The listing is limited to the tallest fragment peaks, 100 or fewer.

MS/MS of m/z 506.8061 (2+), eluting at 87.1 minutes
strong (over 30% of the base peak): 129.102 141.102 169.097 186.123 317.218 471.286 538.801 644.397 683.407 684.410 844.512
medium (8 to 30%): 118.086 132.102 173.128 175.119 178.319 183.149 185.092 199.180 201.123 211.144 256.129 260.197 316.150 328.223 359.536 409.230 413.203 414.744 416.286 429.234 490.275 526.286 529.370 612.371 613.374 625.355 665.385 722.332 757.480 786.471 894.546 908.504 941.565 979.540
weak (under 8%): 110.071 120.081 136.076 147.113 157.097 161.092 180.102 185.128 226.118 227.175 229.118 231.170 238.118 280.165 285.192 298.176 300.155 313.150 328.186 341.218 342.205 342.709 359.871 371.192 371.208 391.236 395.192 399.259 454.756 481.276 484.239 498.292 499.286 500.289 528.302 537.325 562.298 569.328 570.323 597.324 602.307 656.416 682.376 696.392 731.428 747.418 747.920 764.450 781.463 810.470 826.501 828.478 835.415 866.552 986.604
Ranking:
* APSLDLVGKI [99%]
Monoisotopic mass: 1011.5964 Da; Bond coverage: 9 of 9; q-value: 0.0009; Peptide ends: one end was not made by the enzyme; Stretches of unproven order: none
Labelled peaks:
y1	132.102
a2	141.102
b2	169.097
b3-H2O	238.118
b3	256.129
y2	260.197
internal PSL-H2O	280.165
internal VGK	285.192
internal PSL	298.176
internal SLD	316.150
y3	317.218
internal DLV	328.186
internal LDL	342.205
y4-NH3	399.259
internal PSLD	413.203
y4	416.286
internal SLDL	429.234
y9++	471.286
b5	484.239
p-NH3++	498.292
internal PSLDL	526.286
y5	529.370
a6	569.328
b6	597.324
internal PSLDLV	625.355
y6	644.397
b7	696.392
y7	757.480
y8-H2O	826.501
y8	844.512
y9	941.565

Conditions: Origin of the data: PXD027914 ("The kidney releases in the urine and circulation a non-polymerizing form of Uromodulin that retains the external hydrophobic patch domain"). Enzyme used for proteolysis: trypsin. MS/MS fragmentation: HCD.